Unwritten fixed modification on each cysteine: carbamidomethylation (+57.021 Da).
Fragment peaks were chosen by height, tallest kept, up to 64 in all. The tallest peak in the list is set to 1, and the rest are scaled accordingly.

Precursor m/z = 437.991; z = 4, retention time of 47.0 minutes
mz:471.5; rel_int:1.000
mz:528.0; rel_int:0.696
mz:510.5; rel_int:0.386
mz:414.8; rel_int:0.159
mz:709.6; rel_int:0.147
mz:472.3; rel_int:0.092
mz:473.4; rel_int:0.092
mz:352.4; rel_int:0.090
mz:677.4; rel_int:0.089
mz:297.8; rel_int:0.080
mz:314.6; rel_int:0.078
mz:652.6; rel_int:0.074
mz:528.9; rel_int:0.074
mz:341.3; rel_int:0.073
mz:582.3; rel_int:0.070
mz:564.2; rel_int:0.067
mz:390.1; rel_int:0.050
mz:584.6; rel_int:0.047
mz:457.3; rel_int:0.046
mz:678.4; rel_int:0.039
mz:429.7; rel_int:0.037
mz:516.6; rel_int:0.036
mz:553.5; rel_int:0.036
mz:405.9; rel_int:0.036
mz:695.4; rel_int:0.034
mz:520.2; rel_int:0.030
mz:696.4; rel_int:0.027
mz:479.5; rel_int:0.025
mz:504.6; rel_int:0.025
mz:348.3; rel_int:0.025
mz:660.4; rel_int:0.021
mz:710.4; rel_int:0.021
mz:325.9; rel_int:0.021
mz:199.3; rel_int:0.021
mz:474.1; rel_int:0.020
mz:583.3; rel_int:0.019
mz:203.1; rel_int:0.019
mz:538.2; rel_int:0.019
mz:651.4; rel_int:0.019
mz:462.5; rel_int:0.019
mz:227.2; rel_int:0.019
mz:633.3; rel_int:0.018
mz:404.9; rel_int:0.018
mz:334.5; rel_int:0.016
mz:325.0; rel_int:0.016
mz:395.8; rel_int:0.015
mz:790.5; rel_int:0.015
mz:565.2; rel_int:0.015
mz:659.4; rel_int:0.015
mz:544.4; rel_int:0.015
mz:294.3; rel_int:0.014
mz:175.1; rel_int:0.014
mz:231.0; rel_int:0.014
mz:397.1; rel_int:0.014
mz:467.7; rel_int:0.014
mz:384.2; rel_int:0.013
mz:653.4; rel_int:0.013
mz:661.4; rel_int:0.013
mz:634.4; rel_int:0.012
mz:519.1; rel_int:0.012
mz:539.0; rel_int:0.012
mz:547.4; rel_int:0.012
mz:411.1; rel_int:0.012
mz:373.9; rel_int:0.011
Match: TTE[Dehydrated]PNGLILFSHGKPR
Match confidence: low, 50%
Alternatives: T[Dehydrated]TEPNGLILFSHGKPR [very low, 10%]; TT[Dehydrated]EPNGLILFSHGKPR [very low, 10%]
These differ only in where the modification sits.
Observed mass: 1747.935 Da
Matched peaks (first sequence):
297.8 → y5++
341.3 → y6++
352.4 → y9+++
414.8 → y7++
457.3 → y4+
471.5 → y8++
510.5 → y14-H2O+++
528.0 → y9++
564.2 → b6-H2O+
565.2 → b6-H2O+ 13C
582.3 → b6+
583.3 → b6+ 13C
584.6 → y10++
677.4 → b7-H2O+
695.4 → b7+
709.6 → y13-H2O++

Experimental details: The study's record names Mus musculus and Rattus norvegicus. Recorded for this sample: material: brain membrane fraction; treatment: affinity purification with anti-NRX1-3; method: Orbitrap Elite, CID top10. The protease used was trypsin. Fragmentation mode: CID. Fragments were measured at unit resolution, so match them within 0.5 m/z.